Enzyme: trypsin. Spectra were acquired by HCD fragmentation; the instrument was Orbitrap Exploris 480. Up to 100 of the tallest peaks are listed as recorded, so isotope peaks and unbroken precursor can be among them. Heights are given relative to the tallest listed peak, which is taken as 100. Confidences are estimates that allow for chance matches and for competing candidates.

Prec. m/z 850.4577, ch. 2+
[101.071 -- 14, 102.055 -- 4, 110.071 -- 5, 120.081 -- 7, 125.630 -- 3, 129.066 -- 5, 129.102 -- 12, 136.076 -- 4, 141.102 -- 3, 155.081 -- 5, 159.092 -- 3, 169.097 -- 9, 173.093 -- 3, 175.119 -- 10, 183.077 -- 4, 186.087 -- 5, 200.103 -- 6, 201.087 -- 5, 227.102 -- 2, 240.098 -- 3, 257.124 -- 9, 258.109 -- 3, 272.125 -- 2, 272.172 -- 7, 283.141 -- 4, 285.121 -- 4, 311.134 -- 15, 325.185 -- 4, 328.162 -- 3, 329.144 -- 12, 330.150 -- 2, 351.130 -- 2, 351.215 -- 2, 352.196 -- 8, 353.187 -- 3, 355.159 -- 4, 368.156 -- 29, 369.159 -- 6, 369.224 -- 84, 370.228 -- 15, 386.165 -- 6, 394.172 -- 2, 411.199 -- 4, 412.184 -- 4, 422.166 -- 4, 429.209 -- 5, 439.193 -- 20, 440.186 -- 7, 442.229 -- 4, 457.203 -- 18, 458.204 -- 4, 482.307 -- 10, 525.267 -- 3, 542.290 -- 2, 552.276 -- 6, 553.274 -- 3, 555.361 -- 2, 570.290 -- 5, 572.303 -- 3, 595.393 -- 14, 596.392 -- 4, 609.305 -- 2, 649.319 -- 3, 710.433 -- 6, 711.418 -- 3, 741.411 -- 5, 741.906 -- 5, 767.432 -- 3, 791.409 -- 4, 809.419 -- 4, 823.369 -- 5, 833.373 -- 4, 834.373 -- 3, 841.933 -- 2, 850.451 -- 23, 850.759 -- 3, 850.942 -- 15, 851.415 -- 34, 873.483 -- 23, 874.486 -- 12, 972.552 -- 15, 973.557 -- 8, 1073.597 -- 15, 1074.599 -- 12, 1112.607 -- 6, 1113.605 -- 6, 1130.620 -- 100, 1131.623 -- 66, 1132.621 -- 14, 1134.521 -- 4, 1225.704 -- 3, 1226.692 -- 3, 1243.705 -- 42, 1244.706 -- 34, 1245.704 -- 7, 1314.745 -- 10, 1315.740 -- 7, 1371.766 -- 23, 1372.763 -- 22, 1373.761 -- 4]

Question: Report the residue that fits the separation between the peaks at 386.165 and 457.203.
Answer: A gap of 71.038 fits alanine (A), residue mass 71.037.

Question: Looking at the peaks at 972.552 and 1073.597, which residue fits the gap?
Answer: A gap of 101.045 fits threonine (T), residue mass 101.048.

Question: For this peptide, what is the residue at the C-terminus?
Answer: That is arginine (R).

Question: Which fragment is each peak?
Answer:
101.07: immonium Q
102.06: a1
129.07: GA internal
136.08: immonium Y
173.09: a2
175.12: y1
183.08: b2-H2O
186.09: QG internal
200.10: AQ internal
201.09: b2
257.12: AQG internal
272.17: y2
311.13: b3-H2O
328.16: AQGA internal
329.14: b3
330.15: b3 M+1
351.22: y3-H2O
352.20: y3-NH3
368.16: b4-H2O
369.16: b4-H2O M+1
369.22: y3
370.23: y3 M+1
386.17: b4
429.21: a5
439.19: b5-H2O
457.20: b5
458.20: b5 M+1
482.31: y4
542.29: a6
552.28: b6-H2O
570.29: b6
595.39: y5
596.39: y5 M+1
609.31: b7-H2O
741.41: y14-H2O++
741.91: y14-H2O++ M+1
809.42: b9-H2O
841.93: precursor-NH3++
850.45: precursor++
873.48: y7
874.49: y7 M+1
972.55: y8
973.56: y8 M+1
1073.60: y9
1074.60: y9 M+1
1112.61: y10-H2O
1113.61: y10-NH3
1130.62: y10
1131.62: y10 M+1
1132.62: y10 M+2
1225.70: y11-H2O
1226.69: y11-NH3
1243.71: y11
1244.71: y11 M+1
1245.70: y11 M+2
1314.75: y12
1315.74: y12 M+1
1371.77: y13
1372.76: y13 M+1
1373.76: y13 M+2

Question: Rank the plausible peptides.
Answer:
- EAQGAIGTVYDLLPPR - confident, 99%

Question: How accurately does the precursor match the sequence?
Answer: The error is +4.0 ppm relative to the theoretical m/z of 850.4543.

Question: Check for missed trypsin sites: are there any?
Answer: The peptide contains none.